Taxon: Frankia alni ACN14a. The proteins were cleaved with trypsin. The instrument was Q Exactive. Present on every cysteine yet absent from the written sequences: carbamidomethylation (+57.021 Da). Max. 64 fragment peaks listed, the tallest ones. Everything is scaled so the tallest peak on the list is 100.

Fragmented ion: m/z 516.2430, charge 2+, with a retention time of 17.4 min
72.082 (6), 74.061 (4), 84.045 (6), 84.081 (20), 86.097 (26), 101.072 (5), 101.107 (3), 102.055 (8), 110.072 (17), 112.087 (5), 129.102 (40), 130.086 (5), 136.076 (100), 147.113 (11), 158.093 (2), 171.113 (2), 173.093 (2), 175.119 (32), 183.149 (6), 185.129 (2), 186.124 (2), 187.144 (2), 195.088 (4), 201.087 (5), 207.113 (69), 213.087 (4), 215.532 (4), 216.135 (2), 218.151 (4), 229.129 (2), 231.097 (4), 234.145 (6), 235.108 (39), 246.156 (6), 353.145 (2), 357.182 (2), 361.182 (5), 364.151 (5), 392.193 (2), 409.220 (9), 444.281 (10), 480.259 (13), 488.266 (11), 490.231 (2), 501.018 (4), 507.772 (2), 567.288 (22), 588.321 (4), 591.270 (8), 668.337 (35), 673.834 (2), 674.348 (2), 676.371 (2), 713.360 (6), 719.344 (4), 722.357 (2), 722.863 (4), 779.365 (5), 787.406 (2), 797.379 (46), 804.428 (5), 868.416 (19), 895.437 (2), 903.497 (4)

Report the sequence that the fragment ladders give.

A neutral mass of 1030.471 Da follows from the precursor at m/z 516.2430 with charge 2+.

y series, reading in from the C-terminus, initial value water plus a proton (19.018):
y1 175.119: +156.101 = R
y2 246.156: +71.037 = A
y3 409.220: +163.064 = Y
y4 480.259: +71.039 = A
y5 567.288: +87.029 = S
y6 668.337: +101.049 = T
y7 797.379: +129.042 = E
y8 868.416: +71.037 = A
Remainder from the last y ion to MH+: 163.06 = Y

Series: b; read from: N-terminus; start: a proton (1.007):
b2 235.108: +234.101 = possibly A + Y, or F + S, or H + P
b3 364.151: +129.043 = E

The sequence assigned to this spectrum is YAETSAYAR, and its computed mass is 1030.472 Da.

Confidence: 99%
Fragment ions: {"imm(T)": 74.061, "imm(E-H2O)": 84.045, "imm(E)": 102.055, "imm(R-NH3)": 112.087, "imm(Y)": 136.076, "y1-NH3": 158.093, "internal-AE-CO": 173.093, "y1": 175.119, "internal-AE": 201.087, "a2": 207.113, "internal-ET-H2O": 213.087, "y2-NH3": 229.129, "internal-ET": 231.097, "b2": 235.108, "y2": 246.156, "b3": 364.151, "y3-NH3": 392.193, "y3": 409.220, "y4": 480.259, "y5": 567.288, "y6": 668.337, "y7-H2O": 779.365, "y7": 797.379, "y8": 868.416}